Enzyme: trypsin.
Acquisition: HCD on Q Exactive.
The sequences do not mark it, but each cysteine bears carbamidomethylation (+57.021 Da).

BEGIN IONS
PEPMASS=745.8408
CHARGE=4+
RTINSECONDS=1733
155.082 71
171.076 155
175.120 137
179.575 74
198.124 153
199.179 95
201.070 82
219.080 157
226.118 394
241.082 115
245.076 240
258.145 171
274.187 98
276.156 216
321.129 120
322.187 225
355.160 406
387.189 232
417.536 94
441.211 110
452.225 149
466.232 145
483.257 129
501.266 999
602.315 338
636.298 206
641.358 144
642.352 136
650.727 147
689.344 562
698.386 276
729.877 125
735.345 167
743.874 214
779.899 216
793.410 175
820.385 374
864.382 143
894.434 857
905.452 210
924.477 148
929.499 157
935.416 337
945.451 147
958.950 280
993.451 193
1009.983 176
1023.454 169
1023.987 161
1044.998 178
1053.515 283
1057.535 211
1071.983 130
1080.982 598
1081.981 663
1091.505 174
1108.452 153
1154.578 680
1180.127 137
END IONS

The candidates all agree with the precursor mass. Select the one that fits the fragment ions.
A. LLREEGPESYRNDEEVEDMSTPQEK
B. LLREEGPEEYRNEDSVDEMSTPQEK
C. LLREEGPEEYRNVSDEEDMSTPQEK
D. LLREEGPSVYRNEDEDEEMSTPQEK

Pick C, LLREEGPEEYRNVSDEEDMSTPQEK. Matched b and y ions by option: 12 for A, 12 for B, 16 for C and 9 for D.

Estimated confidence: almost certain
Matched peaks:
155.082 → internal GP
198.124 → internal PQ-CO
199.179 → a(2)+
201.070 → internal MS-H2O
219.080 → internal MS
226.118 → internal PQ
245.076 → internal DE
258.145 → y(2)-H2O+
276.156 → y(2)+
355.160 → internal PQE
387.189 → y(3)-NH3+
483.257 → y(4)-H2O+
501.266 → y(4)+
602.315 → y(5)+
641.358 → b(5)+
689.344 → y(6)+
698.386 → b(6)+
735.345 → b(12)-NH3++
743.874 → b(12)++
793.410 → b(13)++
820.385 → y(7)+
894.434 → b(15)++
924.477 → b(8)+
935.416 → y(8)+
958.950 → b(16)++
1023.454 → b(17)++
1053.515 → b(9)+
1071.983 → b(18)-H2O++
1080.982 → b(18)++